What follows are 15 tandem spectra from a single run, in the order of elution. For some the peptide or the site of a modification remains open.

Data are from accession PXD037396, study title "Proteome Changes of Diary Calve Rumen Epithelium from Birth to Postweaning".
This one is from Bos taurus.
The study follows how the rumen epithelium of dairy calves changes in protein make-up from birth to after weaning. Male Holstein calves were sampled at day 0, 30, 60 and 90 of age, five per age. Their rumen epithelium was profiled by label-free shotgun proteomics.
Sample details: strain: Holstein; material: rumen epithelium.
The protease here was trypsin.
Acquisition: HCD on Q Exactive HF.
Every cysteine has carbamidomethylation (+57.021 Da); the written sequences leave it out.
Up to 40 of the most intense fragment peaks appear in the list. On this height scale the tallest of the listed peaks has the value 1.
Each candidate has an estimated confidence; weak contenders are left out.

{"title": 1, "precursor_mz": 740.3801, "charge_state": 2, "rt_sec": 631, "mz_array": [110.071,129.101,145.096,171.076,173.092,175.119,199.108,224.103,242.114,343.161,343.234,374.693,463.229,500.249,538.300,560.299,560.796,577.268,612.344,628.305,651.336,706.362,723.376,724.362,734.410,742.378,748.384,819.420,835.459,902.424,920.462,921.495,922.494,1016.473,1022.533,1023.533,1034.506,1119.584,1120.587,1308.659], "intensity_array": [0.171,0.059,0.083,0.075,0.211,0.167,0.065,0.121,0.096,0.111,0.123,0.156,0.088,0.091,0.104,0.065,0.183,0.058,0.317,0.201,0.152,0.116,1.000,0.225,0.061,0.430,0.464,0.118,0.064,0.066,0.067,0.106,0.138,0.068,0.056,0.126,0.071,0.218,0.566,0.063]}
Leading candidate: ATSTPTSTSTTTPVK
Confidence: 90%
Modified residues: none | Cleavages seen: 5 of 14 | Protein's organism: Bos taurus
Interpreted peaks: 129.101 is y1-H2O | 145.096 is a2 | 173.092 is b2 | 242.114 is b3-H2O | 343.161 is b4-H2O | 343.234 is y3 | 560.299 is y11++ | 921.495 is y9 | 1022.533 is y10 | 1119.584 is y11

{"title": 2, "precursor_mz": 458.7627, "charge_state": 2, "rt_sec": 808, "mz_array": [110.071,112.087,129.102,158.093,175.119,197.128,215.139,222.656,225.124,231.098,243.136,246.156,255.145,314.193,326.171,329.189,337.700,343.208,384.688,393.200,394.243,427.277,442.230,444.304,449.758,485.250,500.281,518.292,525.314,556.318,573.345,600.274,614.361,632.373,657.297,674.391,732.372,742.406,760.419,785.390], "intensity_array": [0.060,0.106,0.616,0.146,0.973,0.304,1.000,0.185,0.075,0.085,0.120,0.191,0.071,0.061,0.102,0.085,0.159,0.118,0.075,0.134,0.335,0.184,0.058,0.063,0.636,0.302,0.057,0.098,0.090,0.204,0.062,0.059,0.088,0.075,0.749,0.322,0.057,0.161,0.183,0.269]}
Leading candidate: no peptide assigned

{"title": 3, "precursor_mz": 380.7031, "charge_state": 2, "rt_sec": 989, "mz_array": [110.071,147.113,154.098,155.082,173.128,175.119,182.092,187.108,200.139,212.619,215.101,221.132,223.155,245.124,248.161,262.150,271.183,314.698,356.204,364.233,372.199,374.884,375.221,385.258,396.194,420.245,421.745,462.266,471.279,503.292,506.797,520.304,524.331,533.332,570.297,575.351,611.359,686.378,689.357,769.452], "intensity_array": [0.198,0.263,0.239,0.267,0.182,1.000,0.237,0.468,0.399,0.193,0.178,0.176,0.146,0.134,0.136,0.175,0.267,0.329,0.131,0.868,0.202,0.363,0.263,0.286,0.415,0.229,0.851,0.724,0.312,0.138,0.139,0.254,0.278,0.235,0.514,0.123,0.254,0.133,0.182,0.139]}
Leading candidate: AGEWAVK
Confidence: 75%
Competing matches: AWGPTTK (15%)
More than one peptide fits the precursor and some of the fragments.
Interpreted peaks (best match): 147.113 is y1 | 503.292 is y4 | 689.357 is y6

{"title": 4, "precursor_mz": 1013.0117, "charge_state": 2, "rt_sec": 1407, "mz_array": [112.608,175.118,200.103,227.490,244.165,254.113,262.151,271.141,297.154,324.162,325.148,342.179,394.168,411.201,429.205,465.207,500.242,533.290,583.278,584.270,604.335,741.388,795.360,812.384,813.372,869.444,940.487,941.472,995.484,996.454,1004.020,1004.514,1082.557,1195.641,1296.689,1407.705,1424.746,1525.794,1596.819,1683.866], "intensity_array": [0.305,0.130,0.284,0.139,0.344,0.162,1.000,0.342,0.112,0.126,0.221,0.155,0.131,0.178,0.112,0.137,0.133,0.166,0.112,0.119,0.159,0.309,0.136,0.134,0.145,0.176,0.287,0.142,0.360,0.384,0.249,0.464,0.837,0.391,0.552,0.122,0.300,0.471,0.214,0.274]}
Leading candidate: QAAASATQTIAAAQHATSTPK
Confidence: 90%
Modified residues: none | Cleavages seen: 15 of 20 | Protein's organism: Bos taurus
Interpreted peaks: 200.103 is b2 | 244.165 is y2 | 254.113 is b3-NH3 | 271.141 is b3 | 324.162 is b4-H2O | 325.148 is b4-NH3 | 342.179 is b4 | 411.201 is b5-H2O | 429.205 is b5 | 500.242 is b6 | 533.290 is y5 | 583.278 is b7-H2O | 584.270 is b7-NH3 | 604.335 is y6 | 741.388 is y7 | 812.384 is b9-H2O | 813.372 is b9-NH3 | 869.444 is y8 | 940.487 is y9 | 1004.020 is precursor-H2O++ | 1004.514 is precursor-NH3++ | 1082.557 is y11 | 1195.641 is y12 | 1296.689 is y13 | 1407.705 is y14-NH3 | 1424.746 is y14 | 1525.794 is y15 | 1596.819 is y16 | 1683.866 is y17

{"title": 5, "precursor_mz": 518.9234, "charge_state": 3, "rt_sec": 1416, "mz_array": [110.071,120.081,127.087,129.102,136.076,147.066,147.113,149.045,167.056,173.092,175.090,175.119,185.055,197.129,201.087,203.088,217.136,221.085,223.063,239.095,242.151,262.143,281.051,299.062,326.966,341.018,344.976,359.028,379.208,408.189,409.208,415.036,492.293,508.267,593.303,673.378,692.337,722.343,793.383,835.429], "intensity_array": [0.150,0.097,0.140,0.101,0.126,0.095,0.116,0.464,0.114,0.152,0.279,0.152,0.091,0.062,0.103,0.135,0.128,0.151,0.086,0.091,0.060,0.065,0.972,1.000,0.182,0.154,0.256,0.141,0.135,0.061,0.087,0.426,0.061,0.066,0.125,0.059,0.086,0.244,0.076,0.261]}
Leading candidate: AELQETDLFHHSK
Confidence: 90%
Modified residues: none | Cleavages seen: 3 of 12 | Protein's organism: Bos taurus
Interpreted peaks: 110.071 is imm(H) | 120.081 is imm(F) | 129.102 is y1-H2O | 147.113 is y1 | 173.092 is a2 | 201.087 is b2 | 508.267 is y4

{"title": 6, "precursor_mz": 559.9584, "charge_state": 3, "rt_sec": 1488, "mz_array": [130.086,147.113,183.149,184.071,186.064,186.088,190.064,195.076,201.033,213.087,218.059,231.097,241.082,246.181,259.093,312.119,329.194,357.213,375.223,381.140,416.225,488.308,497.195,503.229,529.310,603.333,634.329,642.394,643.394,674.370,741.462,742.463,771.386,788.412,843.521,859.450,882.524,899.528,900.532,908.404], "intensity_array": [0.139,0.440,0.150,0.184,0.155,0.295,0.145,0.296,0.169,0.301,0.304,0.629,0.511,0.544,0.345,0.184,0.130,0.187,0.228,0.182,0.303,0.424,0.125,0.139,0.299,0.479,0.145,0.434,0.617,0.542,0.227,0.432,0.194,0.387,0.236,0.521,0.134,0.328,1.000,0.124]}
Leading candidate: QPFTPPPGPEQQQVK
Confidence: 60%
Interpreted peaks: 130.086 is y1-NH3 | 147.113 is y1 | 246.181 is y2 | 357.213 is y3-NH3
Likely interfering peptide: GCGTVLLSGPR, charge 2, m/z 558.79; its peaks: 218.059 is b2 | 329.194 is y3 | 416.225 is y4 | 529.310 is y5 | 642.394 is y6 | 741.462 is y7 | 899.528 is y9

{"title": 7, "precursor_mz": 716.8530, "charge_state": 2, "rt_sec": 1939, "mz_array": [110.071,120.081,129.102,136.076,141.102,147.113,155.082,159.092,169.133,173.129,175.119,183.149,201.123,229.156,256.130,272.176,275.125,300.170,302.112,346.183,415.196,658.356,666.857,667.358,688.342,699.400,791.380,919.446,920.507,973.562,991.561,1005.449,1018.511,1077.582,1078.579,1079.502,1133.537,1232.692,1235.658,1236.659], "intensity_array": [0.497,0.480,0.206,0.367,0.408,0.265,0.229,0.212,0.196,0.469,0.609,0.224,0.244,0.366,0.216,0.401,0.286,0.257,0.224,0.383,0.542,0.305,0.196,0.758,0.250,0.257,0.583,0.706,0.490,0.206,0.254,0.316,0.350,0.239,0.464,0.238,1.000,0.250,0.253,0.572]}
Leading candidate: LWDVQSQQCLR
Confidence: 99%
Modified residues: only the fixed ones | Cleavages seen: 5 of 10 | Protein's organism: Bos taurus
Interpreted peaks: 159.092 is imm(W) | 175.119 is y1 | 272.176 is a2 | 300.170 is b2 | 415.196 is b3 | 791.380 is y6 | 919.446 is y7 | 1018.511 is y8 | 1133.537 is y9

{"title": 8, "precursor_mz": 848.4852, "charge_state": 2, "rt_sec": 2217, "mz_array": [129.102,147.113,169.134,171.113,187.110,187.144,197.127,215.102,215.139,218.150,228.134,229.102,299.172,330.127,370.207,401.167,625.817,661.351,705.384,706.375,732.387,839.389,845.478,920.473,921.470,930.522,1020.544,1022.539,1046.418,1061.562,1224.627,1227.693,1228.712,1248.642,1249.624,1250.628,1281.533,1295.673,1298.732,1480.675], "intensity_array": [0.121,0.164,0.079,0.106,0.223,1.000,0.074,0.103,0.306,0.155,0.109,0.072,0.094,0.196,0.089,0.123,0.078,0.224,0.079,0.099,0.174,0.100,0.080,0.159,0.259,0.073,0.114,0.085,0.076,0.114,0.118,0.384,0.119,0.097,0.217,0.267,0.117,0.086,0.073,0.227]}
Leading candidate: VAVQAPATLIAPSSSVGK
Confidence: 90%
Modified residues: none | Cleavages seen: 7 of 17 | Protein's organism: Bos taurus
Interpreted peaks: 129.102 is y1-H2O | 147.113 is y1 | 171.113 is b2 | 187.110 is y2-NH3 | 299.172 is int(AVQ) | 370.207 is int(AVQA) | 661.351 is y7 | 705.384 is y15-NH3++ | 732.387 is y8 | 845.478 is y9 | 1227.693 is y13 | 1298.732 is y14
Likely interfering peptide: DVDAAYMNKVELEAK, charge 2, m/z 848.42; its peaks: 215.102 is b2 | 218.150 is y2 | 330.127 is b3 | 401.167 is b4 | 930.522 is y8 | 1061.562 is y9 | 1224.627 is y10 | 1295.673 is y11

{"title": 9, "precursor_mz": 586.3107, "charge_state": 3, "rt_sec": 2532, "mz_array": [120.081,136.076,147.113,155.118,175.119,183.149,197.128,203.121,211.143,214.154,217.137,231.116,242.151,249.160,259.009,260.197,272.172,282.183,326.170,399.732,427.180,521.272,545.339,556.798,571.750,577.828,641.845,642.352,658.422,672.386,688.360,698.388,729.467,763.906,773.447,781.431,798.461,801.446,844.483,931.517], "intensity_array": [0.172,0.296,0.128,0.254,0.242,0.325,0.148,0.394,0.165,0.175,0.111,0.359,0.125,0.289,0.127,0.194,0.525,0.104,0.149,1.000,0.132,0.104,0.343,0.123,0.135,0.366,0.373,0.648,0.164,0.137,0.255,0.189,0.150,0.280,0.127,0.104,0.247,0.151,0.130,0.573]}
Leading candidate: VMMLGLAGADPEQLRR
Confidence: 90%
Modified residues: none | Cleavages seen: 7 of 15 | Protein's organism: Bos taurus
Interpreted peaks: 175.119 is y1 | 203.121 is a2 | 231.116 is b2 | 399.732 is y6++ | 521.272 is y9++ | 556.798 is y10++ | 641.845 is y12++ | 698.388 is y13++ | 763.906 is y14++ | 781.431 is y6-NH3 | 798.461 is y6
Likely interfering peptide: QLSDAISIIGR, charge 2, m/z 586.84; its peaks: 242.151 is b2 | 545.339 is y5 | 658.422 is y6 | 844.483 is y8 | 931.517 is y9

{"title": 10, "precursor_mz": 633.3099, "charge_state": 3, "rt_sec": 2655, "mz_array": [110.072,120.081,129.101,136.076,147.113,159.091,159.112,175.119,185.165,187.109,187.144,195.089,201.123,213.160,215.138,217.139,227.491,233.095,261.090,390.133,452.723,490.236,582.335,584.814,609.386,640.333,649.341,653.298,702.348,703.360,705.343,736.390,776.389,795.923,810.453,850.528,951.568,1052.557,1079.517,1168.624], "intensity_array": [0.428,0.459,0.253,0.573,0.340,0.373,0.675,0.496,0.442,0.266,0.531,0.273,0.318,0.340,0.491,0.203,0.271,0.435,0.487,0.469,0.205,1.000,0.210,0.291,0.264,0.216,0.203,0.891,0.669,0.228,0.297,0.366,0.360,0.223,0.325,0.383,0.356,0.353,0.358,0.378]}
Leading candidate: GGSLLAGGGGFGGGSLYGGGGSR
Confidence: 60%
Interpreted peaks: 120.081 is imm(F) | 136.076 is imm(Y) | 175.119 is y1 | 490.236 is y6 | 653.298 is y7

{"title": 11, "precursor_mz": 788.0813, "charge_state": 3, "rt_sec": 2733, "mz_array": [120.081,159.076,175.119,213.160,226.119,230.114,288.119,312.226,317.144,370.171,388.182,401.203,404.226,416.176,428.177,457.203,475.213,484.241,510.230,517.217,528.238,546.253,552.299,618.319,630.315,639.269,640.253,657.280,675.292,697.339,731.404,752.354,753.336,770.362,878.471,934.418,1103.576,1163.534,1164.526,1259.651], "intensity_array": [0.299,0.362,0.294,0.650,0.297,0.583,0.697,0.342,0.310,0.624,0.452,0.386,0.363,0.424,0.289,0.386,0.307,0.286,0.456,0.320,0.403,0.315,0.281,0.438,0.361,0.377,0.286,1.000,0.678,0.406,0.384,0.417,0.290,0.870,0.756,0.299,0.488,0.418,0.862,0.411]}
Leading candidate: WKRPTELFSNPQFIVDGATR
Confidence: 90%
Modified residues: none | Cleavages seen: 6 of 19 | Protein's organism: Bos taurus
Interpreted peaks: 120.081 is imm(F) | 175.119 is y1 | 230.114 is int(GAT) | 404.226 is y4 | 552.299 is y10++ | 618.319 is y6 | 731.404 is y7 | 878.471 is y8 | 1103.576 is y10 | 1259.651 is b10

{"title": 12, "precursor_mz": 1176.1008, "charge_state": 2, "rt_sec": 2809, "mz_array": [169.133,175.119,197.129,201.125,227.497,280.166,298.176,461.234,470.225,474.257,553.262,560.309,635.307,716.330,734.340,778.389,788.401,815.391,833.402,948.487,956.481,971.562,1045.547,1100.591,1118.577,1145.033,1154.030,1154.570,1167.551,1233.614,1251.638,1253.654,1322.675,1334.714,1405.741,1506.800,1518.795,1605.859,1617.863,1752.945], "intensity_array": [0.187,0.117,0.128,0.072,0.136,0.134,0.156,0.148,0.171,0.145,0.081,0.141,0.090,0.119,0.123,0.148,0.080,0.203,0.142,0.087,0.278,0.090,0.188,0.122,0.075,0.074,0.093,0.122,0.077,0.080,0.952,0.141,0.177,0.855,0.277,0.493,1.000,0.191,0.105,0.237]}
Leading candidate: GSEPVTYVPVAPPTPAWQPETK
Confidence: 90%
Modified residues: none | Cleavages seen: 9 of 21 | Protein's organism: Bos taurus
Interpreted peaks: 169.133 is int(PV-CO) | 197.129 is int(PV) | 201.125 is int(VT) | 280.166 is int(PVT-H2O) | 298.176 is int(PVT) | 470.225 is b5 | 474.257 is y4 | 553.262 is b6-H2O | 560.309 is int(PVTYV) | 716.330 is b7-H2O | 734.340 is b7 | 788.401 is y6 | 815.391 is b8-H2O | 833.402 is b8 | 956.481 is y8 | 1154.570 is y10 | 1233.614 is y11-H2O | 1251.638 is y11 | 1322.675 is y12 | 1518.795 is y14 | 1617.863 is y15

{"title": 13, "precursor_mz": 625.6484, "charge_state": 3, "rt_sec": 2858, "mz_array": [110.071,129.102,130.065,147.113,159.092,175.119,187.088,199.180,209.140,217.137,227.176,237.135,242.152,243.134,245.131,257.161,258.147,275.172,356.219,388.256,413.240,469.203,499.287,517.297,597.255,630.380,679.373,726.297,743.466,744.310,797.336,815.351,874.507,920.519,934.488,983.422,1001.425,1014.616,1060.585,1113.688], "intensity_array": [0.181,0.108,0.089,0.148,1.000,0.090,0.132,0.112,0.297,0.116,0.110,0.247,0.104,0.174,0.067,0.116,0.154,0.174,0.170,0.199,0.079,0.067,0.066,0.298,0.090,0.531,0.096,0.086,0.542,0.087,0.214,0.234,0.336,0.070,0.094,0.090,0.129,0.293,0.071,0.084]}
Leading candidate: ENDKQEAWMLIELQK
Confidence: 99%
Modified residues: none | Cleavages seen: 9 of 14 | Protein's organism: Bos taurus
Interpreted peaks: 129.102 is y1-H2O | 147.113 is y1 | 159.092 is imm(W) | 199.180 is int(LI-CO) | 217.137 is int(ML-CO) | 227.176 is int(LI) | 242.152 is int(LQ) | 243.134 is int(IE) | 245.131 is int(ML) | 257.161 is y2-H2O | 258.147 is y2-NH3 | 275.172 is y2 | 356.219 is int(LIE) | 388.256 is y3 | 469.203 is b4-H2O | 499.287 is y4-H2O | 517.297 is y4 | 597.255 is b5-H2O | 630.380 is y5 | 726.297 is b6-H2O | 743.466 is y6 | 744.310 is b6 | 797.336 is b7-H2O | 815.351 is b7 | 874.507 is y7 | 983.422 is b8-H2O | 1001.425 is b8 | 1060.585 is y8
Likely interfering peptide: HVLDTLIQLAK, charge 2, m/z 625.88; its peaks: 237.135 is b2 | 679.373 is b6 | 920.519 is b8 | 1014.616 is y9 | 1113.688 is y10

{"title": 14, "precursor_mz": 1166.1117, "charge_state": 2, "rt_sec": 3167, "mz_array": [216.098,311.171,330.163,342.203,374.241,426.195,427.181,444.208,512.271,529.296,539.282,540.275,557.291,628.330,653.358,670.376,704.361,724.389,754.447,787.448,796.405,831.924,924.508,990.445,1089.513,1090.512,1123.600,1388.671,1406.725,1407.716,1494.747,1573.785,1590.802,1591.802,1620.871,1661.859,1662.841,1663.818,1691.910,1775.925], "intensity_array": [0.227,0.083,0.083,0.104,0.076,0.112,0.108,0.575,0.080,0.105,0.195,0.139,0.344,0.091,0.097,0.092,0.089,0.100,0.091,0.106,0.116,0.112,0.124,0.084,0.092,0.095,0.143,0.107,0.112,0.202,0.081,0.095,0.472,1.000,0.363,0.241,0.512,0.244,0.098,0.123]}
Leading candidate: NTLDLIAPSPADAQHWVQGLGK
Confidence: 90%
Modified residues: none | Cleavages seen: 10 of 21 | Protein's organism: Bos taurus
Interpreted peaks: 216.098 is b2 | 311.171 is b3-H2O | 342.203 is int(LDL) | 374.241 is y4 | 426.195 is b4-H2O | 427.181 is b4-NH3 | 444.208 is b4 | 529.296 is a5 | 539.282 is b5-H2O | 540.275 is b5-NH3 | 557.291 is b5 | 653.358 is b6-NH3 | 670.376 is b6 | 724.389 is b7-NH3 | 787.448 is y7 | 924.508 is y8 | 1123.600 is y10 | 1406.725 is y13 | 1407.716 is b14 | 1573.785 is y15-NH3 | 1590.802 is y15 | 1661.859 is y16

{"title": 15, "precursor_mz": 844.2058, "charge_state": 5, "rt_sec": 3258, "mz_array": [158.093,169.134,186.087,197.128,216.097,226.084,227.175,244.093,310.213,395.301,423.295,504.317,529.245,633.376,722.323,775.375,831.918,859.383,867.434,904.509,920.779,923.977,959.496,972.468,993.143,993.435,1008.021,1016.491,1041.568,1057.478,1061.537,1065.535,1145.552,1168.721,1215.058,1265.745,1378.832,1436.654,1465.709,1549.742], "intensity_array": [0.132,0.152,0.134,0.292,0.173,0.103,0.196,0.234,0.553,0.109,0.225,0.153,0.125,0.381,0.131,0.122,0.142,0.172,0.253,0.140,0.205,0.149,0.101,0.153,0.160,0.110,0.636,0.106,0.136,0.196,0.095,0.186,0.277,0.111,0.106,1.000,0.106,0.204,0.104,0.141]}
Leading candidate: NADEKELQEIASEPDSTHVYNVAEFDLMHTVVESLTR
Confidence: 60%
Interpreted peaks: 158.093 is a2 | 186.087 is b2 | 529.245 is b9++ | 904.509 is y8 | 920.779 is y24+++ | 923.977 is y16++ | 1016.491 is y27+++ | 1041.568 is y9 | 1057.478 is b9
Likely interfering peptide: NECDPALALLSDYVLHNSNTMR, charge 3, m/z 845.07; its peaks: 244.093 is b2 | 722.323 is y6 | 859.383 is y7 | 972.468 is y8 | 1436.654 is y12 | 1549.742 is y13